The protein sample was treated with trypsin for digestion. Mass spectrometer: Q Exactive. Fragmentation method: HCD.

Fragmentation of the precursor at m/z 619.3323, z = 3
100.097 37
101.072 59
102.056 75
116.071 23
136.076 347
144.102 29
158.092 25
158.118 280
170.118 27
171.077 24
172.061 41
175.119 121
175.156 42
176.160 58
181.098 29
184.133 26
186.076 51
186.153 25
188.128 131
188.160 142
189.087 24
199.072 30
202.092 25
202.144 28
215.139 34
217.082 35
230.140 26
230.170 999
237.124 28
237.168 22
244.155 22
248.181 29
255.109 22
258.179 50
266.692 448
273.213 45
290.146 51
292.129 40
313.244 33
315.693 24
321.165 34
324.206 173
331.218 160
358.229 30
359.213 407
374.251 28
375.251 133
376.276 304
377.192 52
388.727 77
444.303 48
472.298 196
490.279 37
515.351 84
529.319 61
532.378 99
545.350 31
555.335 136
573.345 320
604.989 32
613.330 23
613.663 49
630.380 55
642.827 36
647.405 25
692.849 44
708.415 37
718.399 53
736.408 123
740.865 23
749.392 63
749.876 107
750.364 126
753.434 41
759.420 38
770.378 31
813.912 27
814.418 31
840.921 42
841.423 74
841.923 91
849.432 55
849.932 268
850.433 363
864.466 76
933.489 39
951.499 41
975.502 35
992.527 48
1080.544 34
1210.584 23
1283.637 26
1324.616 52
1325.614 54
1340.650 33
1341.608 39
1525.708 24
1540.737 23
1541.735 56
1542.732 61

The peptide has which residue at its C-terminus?
Lysine, K.

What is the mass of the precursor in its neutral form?
1854.975 Da. Working: subtract the proton mass 1.00728 from the m/z, then multiply by 3.

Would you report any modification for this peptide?
Reportable modification: yes; a TMT 6/10/11-plex tag on the N-terminus and a TMT 6/10/11-plex tag on K11.

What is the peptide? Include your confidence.
[TMT6plex]-ELTYQSEEDRK[TMT6plex] (99%)

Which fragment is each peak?
101.072 (imm. Q) | 102.056 (imm. E) | 136.076 (imm. Y) | 189.087 (int SE-CO) | 199.072 (int SE-H2O) | 215.139 (int LT) | 217.082 (int SE) | 230.170 (intact tag) | 258.179 (y2-NH3 2+) | 266.692 (y2 2+) | 292.129 (int YQ) | 315.693 (y3-NH3 2+) | 324.206 (y3 2+) | 331.218 (a1) | 359.213 (b1) | 376.276 (y1) | 388.727 (y4 2+) | 444.303 (a2) | 472.298 (b2) | 515.351 (y2-NH3) | 532.378 (y2) | 545.350 (a3) | 555.335 (b3-H2O) | 573.345 (b3) | 613.330 (prec-H2O 3+) | 613.663 (prec-H2O 3+ 13C) | 630.380 (y3-NH3) | 647.405 (y3) | 692.849 (y9 2+) | 708.415 (a4) | 718.399 (b4-H2O) | 736.408 (b4) | 740.865 (b10 2+) | 749.392 (y10 2+) | 759.420 (y4-NH3) | 864.466 (b5) | 933.489 (b6-H2O) | 951.499 (b6) | 975.502 (y6-NH3) | 992.527 (y6) | 1080.544 (b7) | 1283.637 (y8) | 1324.616 (b9) | 1325.614 (b9 13C)

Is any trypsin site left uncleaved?
The enzyme failed to cut after R10, giving a count of 1.

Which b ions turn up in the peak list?
b1, b2, b3, b4, b5, b6, b7, b9 and b10.

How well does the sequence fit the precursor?
From the calculated m/z, 619.3316, an error of +1.2 ppm follows.